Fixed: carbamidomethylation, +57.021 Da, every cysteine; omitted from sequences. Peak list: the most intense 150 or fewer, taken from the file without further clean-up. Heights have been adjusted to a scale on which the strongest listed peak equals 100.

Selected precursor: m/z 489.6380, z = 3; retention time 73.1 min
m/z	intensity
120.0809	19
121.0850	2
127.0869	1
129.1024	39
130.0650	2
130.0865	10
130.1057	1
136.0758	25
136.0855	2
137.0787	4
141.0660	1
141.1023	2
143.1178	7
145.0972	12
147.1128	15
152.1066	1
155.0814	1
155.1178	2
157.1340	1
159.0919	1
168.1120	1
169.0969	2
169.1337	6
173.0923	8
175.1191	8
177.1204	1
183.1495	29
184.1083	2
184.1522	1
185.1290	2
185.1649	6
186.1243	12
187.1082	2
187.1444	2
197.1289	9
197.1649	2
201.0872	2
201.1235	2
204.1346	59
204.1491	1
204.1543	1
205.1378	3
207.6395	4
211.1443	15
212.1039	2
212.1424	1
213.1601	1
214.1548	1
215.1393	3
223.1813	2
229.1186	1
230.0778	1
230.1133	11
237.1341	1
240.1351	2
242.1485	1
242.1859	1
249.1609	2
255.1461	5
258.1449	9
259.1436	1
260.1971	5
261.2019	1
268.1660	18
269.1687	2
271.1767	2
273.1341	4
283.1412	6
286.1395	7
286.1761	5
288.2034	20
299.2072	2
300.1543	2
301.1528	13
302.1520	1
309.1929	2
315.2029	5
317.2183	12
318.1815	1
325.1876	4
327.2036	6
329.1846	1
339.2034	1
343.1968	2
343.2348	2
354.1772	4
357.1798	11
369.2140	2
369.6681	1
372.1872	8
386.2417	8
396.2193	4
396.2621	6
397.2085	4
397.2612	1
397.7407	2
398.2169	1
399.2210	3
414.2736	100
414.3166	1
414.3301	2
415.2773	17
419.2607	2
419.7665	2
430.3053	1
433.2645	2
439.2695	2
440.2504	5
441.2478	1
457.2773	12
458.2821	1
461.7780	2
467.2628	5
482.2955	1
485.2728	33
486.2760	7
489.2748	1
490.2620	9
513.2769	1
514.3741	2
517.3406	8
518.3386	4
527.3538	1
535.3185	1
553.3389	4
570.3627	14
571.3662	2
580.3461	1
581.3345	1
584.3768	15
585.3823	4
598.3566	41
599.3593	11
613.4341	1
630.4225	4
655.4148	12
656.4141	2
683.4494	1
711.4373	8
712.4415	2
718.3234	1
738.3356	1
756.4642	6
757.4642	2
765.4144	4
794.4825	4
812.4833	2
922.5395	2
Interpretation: KGDIAILTAGIPIGK
Confidence: very high
Modifications: none; Theoretical neutral mass: 1465.8868 Da; Mass error: +3.6 ppm; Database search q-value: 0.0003; Protein match: Pyruvate kinase (pyk, Q73JX8); Protein positions: 444-458; Species: Treponema denticola; Neutral mass: 1465.892 Da; Order not fixed by the main ion series: K1-G2, I4-A5
Peak identities:
m/z 129.1024: y1-H2O
m/z 130.0865: y1-NH3
m/z 130.1057: y1-H2O isotope
m/z 145.0972: int. TA-CO
m/z 147.1128: y1
m/z 155.0814: int. TA-H2O
m/z 157.1340: int. IA-CO
m/z 168.1120: b2-H2O
m/z 169.0969: b2-NH3
m/z 173.0923: int. TA
m/z 183.1495: int. IP-CO
m/z 184.1522: int. IP-CO isotope
m/z 185.1290: int. IA
m/z 186.1243: b2
m/z 187.1082: y2-NH3
m/z 187.1444: int. LT-CO
m/z 197.1289: int. LT-H2O
m/z 201.1235: int. DI-CO
m/z 204.1346: y2
m/z 205.1378: y2 isotope
m/z 207.6395: y4++
m/z 211.1443: int. IP
m/z 212.1039: int. TAG-H2O
m/z 215.1393: int. LT
m/z 229.1186: int. DI
m/z 230.1133: int. TAG
m/z 242.1485: int. AGI
m/z 268.1660: int. GIP
m/z 269.1687: int. GIP isotope
m/z 283.1412: b3-H2O
m/z 286.1395: int. GDI
m/z 286.1761: int. LTA
m/z 299.2072: y3-H2O
m/z 300.1543: int. DIA
m/z 301.1528: b3
m/z 317.2183: y3
m/z 339.2034: int. AGIP
m/z 343.1968: int. LTAG
m/z 357.1798: int. GDIA
m/z 396.2621: y4-H2O
m/z 397.2085: b4-NH3
m/z 397.7407: b8-H2O++
m/z 414.2736: y4
m/z 415.2773: y4 isotope
m/z 433.2645: b9-H2O++
m/z 457.2773: a5
m/z 458.2821: a5 isotope
m/z 461.7780: b10-H2O++
m/z 467.2628: b5-H2O
m/z 485.2728: b5
m/z 486.2760: b5 isotope
m/z 527.3538: y5
m/z 570.3627: a6
m/z 571.3662: a6 isotope
m/z 580.3461: b6-H2O
m/z 581.3345: b6-NH3
m/z 584.3768: y6
m/z 585.3823: y6 isotope
m/z 598.3566: b6
m/z 599.3593: b6 isotope
m/z 655.4148: y7
m/z 656.4141: y7 isotope
m/z 683.4494: a7
m/z 711.4373: b7
m/z 712.4415: b7 isotope
m/z 756.4642: y8
m/z 757.4642: y8 isotope
m/z 794.4825: b8-H2O
m/z 812.4833: b8
m/z 922.5395: b10-H2O

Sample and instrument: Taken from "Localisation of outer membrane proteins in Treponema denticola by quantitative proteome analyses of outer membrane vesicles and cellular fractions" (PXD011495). The analysed material came from Treponema denticola ATCC 35405. Experimental condition: strain: ATCC 35405. The peptides result from digestion with trypsin. Instrument and fragmentation method: Q Exactive, HCD.